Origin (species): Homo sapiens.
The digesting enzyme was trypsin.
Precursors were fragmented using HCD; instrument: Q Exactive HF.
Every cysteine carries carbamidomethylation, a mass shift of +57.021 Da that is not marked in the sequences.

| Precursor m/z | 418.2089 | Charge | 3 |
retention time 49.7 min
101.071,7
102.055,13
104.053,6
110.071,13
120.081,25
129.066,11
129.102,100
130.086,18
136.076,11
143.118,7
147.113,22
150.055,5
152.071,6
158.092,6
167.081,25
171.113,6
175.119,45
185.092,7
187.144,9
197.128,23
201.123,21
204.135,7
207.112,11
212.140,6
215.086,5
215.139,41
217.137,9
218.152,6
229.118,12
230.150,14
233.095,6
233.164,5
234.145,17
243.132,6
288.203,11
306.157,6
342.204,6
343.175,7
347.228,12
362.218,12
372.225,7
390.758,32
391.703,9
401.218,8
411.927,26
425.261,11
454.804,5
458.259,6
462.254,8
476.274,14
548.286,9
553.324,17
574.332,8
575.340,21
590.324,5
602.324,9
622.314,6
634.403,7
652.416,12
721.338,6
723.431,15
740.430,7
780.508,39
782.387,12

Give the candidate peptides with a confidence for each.
VEGANPHLEMR
ID confidence: firm, 99%

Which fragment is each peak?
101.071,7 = ?
102.055,13 = imm. E
104.053,6 = imm. M
110.071,13 = imm. H
120.081,25 = ?
129.066,11 = ?
129.102,100 = ?
130.086,18 = ?
136.076,11 = ?
143.118,7 = ?
147.113,22 = ?
150.055,5 = ?
152.071,6 = ?
158.092,6 = y1-NH3+
167.081,25 = ?
171.113,6 = ?
175.119,45 = y1+
185.092,7 = ?
187.144,9 = ?
197.128,23 = ?
201.123,21 = a2+
204.135,7 = ?
207.112,11 = ?
212.140,6 = ?
215.086,5 = ?
215.139,41 = ?
217.137,9 = ?
218.152,6 = ?
229.118,12 = b2+
230.150,14 = ?
233.095,6 = ?
233.164,5 = ?
234.145,17 = ?
243.132,6 = ?
288.203,11 = ?
306.157,6 = y2+
342.204,6 = ?
343.175,7 = y5++
347.228,12 = ?
362.218,12 = ?
372.225,7 = ?
390.758,32 = ?
391.703,9 = y6++
401.218,8 = ?
411.927,26 = ?
425.261,11 = ?
454.804,5 = ?
458.259,6 = ?
462.254,8 = ?
476.274,14 = ?
548.286,9 = y4+
553.324,17 = ?
574.332,8 = ?
575.340,21 = ?
590.324,5 = ?
602.324,9 = ?
622.314,6 = ?
634.403,7 = ?
652.416,12 = ?
721.338,6 = ?
723.431,15 = ?
740.430,7 = ?
780.508,39 = ?
782.387,12 = y6+

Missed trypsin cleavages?
No, none.

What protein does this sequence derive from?
Cadherin-20 (CDH20, Q9HBT6), residues 353 to 363.

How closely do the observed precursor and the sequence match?
With a calculated m/z of 418.2083, the error comes to +1.5 ppm.